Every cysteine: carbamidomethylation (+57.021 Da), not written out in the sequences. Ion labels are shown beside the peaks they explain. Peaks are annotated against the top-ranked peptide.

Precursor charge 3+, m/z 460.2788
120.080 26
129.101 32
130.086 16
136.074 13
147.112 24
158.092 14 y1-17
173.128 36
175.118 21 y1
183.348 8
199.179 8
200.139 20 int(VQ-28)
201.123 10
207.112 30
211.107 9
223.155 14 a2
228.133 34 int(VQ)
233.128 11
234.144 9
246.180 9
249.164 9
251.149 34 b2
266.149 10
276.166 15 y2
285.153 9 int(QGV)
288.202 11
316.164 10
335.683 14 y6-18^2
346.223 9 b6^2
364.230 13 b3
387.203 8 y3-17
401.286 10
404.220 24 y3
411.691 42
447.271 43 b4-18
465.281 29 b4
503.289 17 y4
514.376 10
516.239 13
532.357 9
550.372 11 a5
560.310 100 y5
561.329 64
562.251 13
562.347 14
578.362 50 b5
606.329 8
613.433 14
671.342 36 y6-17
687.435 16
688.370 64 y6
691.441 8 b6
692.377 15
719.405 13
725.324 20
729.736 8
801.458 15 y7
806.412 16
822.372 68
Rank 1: HLLTILQGVQTR
Estimated confidence: 0.99
Formula: C61H107N19O17; Theoretical neutral mass: 1377.8092 Da; Error: +3.9 ppm; Share of listed intensity explained: 49%; Cleavages seen: 10 of 11

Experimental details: The material is from Caenorhabditis elegans. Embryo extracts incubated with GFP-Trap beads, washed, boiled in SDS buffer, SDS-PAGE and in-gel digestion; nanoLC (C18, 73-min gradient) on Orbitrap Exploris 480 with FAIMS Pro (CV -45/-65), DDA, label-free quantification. Sample conditions: material: embryos; treatment: heat stress (26 °C); extract: GFP-Trap immunoprecipitation. The digest was prepared with trypsin. Note that the data were acquired on Orbitrap Exploris 480 with HCD fragmentation.